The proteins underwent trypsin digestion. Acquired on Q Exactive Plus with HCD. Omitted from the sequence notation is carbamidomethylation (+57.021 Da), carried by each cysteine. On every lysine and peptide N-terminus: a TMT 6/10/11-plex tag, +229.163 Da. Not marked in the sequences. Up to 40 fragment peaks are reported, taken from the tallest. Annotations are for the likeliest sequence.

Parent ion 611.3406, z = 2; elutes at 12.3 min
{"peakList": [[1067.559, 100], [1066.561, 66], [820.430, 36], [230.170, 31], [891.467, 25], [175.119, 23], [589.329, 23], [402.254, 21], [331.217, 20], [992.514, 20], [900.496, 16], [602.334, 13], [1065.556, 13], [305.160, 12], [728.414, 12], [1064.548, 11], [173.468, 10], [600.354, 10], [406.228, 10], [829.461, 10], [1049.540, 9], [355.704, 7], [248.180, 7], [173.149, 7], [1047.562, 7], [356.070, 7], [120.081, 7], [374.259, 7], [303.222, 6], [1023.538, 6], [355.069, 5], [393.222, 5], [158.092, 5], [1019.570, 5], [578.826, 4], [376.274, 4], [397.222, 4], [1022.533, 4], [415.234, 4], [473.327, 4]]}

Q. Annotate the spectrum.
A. y1 +R at 175.119, y3 +AF at 393.222, y7 at 820.430, y8 +A at 891.467, b1 +T at 331.217, b2 +A at 402.254, b4 +PT at 600.354, b5 +Q at 728.414, b6 +T at 829.461, b7 +A at 900.496, b8 +F at 1047.562, y1-NH3 at 158.092, y2-NH3 at 305.160, a1 at 303.222, a2 at 374.259, a8 at 1019.570, parent-H2O²⁺ at 602.334, Imm-F at 120.081, tag ion at 230.170

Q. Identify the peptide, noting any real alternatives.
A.
#1 TAPTQTAFR: 0.99

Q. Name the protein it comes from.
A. Elongation factor 3 (CTHT_0030910, G0S468, Chaetomium thermophilum), residues 172 to 180.

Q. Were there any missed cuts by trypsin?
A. None present.

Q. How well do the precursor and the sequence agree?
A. With a calculated m/z of 611.3431, the error comes to -4.1 ppm.